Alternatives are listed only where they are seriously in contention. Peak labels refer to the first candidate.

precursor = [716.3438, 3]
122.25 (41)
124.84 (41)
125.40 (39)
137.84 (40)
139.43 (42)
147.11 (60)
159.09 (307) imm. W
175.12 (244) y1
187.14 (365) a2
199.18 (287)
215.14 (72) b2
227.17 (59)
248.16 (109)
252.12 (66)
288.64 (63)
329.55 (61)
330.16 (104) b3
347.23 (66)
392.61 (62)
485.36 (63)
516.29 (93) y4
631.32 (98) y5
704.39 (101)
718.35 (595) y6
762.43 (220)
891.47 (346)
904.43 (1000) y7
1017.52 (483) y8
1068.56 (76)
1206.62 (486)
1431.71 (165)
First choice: TLDMGQENLQLWSDNNIR, 90%
Mods: none
Chemical formula: C90H143N27O32S
Calculated monoisotopic mass: 2146.0113 Da
Precursor error: -0.8 ppm
Protein's organism: Trichoplusia ni
Measured neutral mass: 2146.010 Da

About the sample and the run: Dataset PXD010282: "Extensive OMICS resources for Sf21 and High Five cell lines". Species in the dataset: Spodoptera frugiperda and Trichoplusia ni. Conditions of this sample: strain: High Five; material: cells; extract: tryptic peptides, high pH reversed-phase prefractionated; method: MaxQuant Andromeda peak list, HCD FTMS. Enzyme: trypsin. Fragments with a clear isotope pattern were recalculated as singly charged ions.